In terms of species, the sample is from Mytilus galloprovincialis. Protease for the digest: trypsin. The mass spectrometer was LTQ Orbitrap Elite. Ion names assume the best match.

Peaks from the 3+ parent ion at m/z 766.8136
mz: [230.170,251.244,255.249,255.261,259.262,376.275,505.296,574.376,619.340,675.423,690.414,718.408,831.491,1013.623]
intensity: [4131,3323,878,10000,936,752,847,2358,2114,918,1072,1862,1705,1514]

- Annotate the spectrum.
  376.275,y1 +K(tmt)
574.376,y3 +PT
675.423,y4 +T
1013.623,y8
505.296,b2 +(tmt)-FQ
619.340,b3 +N
718.408,b4 +V
831.491,b5 +L
690.414,a4
230.170,tag ion

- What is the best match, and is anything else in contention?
  (tmt)-FQNVLPK(tmt)PVAATPTK(tmt)
Estimated probability: 0.99
Other possibilities: none in contention

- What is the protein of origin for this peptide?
  Histone H2A (MGAL_10B002524, A0A8B6DKU4), residues 121 to 135 (shared; other genes: 1).